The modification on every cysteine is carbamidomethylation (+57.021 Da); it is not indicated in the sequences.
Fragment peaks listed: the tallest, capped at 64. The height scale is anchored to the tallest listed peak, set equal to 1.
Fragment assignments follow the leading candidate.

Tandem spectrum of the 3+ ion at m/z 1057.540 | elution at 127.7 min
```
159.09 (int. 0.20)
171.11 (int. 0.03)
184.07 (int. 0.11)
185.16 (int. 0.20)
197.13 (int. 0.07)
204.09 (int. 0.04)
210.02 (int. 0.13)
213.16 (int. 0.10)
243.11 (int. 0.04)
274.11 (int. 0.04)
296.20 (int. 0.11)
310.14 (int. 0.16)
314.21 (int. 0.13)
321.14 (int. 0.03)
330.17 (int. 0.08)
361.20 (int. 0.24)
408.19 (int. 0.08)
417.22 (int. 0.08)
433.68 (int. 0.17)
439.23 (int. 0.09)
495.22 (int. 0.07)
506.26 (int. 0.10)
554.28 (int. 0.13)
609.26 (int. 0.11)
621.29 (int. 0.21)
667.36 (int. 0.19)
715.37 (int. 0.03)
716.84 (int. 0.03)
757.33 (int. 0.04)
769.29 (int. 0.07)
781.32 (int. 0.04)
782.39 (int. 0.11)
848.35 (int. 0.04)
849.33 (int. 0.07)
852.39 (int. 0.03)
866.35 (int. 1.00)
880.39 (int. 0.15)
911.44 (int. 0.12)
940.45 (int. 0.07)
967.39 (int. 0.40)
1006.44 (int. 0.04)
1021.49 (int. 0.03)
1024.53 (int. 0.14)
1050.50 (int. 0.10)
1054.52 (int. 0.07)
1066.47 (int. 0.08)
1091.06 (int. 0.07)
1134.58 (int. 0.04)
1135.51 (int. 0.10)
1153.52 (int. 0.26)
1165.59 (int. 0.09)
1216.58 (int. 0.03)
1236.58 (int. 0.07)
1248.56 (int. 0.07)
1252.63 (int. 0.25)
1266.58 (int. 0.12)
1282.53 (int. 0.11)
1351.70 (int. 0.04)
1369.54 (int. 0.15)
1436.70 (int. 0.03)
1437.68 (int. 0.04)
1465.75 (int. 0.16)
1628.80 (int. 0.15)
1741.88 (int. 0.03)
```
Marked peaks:
* 417.22 = y3
* 554.28 = y4
* 667.36 = y5
* 782.39 = y6
* 911.44 = y7
* 1024.53 = y8
* 1252.63 = y10
* 1351.70 = y11
* 1465.75 = y12
* 1628.80 = y13
* 1741.88 = y14
* 213.16 = b2
* 314.21 = b3
* 296.20 = b3-18
* 185.16 = a2
* 330.17 = int(TLD)
* 439.23 = int(PVNQ)
* 495.22 = int(EDIH)
First choice: VITLDTNFSPVNQLYNVVELEDIHQNR
Posterior probability: 0.99
Other contenders: none close
Matched intensity: 29%
Bond coverage: 13 of 26
Stretches of unproven order: V1-I2, L4-Q13, V18-E19, Q25-R27

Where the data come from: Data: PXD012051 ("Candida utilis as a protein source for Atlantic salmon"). The sample was sourced from Salmo salar. Conditions of this sample: material: blood plasma. The proteins had been digested by trypsin. The experiment used Q Exactive as its mass spectrometer.